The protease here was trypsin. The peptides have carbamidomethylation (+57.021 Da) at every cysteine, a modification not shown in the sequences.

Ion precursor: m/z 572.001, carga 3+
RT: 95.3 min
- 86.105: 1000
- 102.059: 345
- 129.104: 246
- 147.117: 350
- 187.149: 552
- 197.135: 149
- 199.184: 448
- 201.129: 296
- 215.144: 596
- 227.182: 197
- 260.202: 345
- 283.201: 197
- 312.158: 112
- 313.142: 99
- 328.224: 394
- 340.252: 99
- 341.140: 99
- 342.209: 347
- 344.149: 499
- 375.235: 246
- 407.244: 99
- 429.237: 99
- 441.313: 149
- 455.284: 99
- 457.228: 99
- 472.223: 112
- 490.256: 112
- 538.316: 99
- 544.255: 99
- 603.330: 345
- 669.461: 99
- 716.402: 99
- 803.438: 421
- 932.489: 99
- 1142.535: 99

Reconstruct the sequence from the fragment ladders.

For precursor m/z 572.001 and charge 3+: neutral mass 1712.981 Da.

Beginning at water plus a proton (19.018), read the y ions from the C-terminus:
y1 147.117: +128.099 = K
y2 260.202: +113.085 = L/I
y3 375.235: +115.033 = D
y4 490.256: +115.021 = D
y5 603.330: +113.074 = L/I
y6 716.402: +113.072 = L/I
y7 803.438: +87.036 = S
y8 932.489: +129.051 = E
The last y ion falls 781.50 short of MH+, which corresponds to an unread stretch

b series, N-terminal residue first, counted from a proton (1.007):
b2 215.144: +214.137 = maybe L/I + T; order not shown
b3 328.224: +113.080 = L/I
b4 441.313: +113.089 = L/I

b 441.313 plus y 932.489 differs from the neutral mass plus two protons by 341.19 = an unread stretch

The steps fix <gap 214.137>LL<gap 341.19>ESLLDDLK, where a mass stands for residues that they leave open. L is written for L/I.

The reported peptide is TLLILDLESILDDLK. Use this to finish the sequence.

Gap 214.137 -> TL (214.132)
Gap 341.19 -> LDL (341.195)
Its calculated mass is 1712.981 Da, and the precursor gives 1712.981.

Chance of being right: 0.99
Explained peaks: 215.144: b2; 187.149: a2; 344.149: internal-LDD; 199.184: internal-LL-CO; 803.438: y7; 328.224: b3; 147.117: y1; 342.209: internal-ILD; 102.059: imm(E); 260.202: y2; 603.330: y5; 201.129: internal-SI; 129.104: y1-H2O; 375.235: y3; 227.182: internal-LL; 197.135: b2-H2O; 441.313: b4; 472.223: y4-H2O; 490.256: y4; 538.316: y14+++; 932.489: y8; 429.237: internal-SILD; 455.284: internal-LILD; 457.228: internal-ILDD; 716.402: y6